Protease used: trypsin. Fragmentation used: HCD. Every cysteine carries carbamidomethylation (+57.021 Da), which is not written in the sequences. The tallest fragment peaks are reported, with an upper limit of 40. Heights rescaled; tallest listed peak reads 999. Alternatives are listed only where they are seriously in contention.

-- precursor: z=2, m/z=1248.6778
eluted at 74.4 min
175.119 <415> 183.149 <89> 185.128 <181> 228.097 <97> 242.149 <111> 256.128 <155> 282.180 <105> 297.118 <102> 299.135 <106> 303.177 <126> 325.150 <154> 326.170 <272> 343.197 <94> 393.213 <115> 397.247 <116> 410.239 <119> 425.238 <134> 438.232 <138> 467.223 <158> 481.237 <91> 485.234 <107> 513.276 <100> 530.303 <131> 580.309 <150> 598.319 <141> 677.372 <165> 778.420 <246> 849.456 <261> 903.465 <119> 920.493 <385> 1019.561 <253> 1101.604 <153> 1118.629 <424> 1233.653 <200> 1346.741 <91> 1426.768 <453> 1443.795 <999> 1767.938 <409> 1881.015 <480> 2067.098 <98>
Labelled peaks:
m/z 175.119: y1 +R
m/z 303.177: y2 +Q
m/z 530.303: y4 +NL
m/z 677.372: y5 +F
m/z 778.420: y6 +T
m/z 849.456: y7 +A
m/z 920.493: y8 +A
m/z 1019.561: y9 +V
m/z 1118.629: y10 +V
m/z 1233.653: y11 +D
m/z 1346.741: y12 +L
m/z 1443.795: y13 +P
m/z 1767.938: y16 +N[-17.0265]NL
m/z 1881.015: y17 +I
m/z 185.128: b2 +LA
m/z 242.149: b3 +G
m/z 343.197: b4 +T
m/z 513.276: y4-17
m/z 903.465: y8-17
m/z 1101.604: y10-17
m/z 1426.768: y13-17
m/z 598.319: b7-18
m/z 325.150: int IN[-17.0265]N
m/z 326.170: int PLD
m/z 425.238: int PLDV
m/z 438.232: int IN[-17.0265]NL
Sequence: LAGTSSVIN[-17.0265]NLPLDVVAATFNLQR
Reliability: 0.40
Alternative assignments: LAGTSSVINN[-17.0265]LPLDVVAATFNLQR (confidence 0.35); other (confidence 0.25)
These differ only in where the modification sits.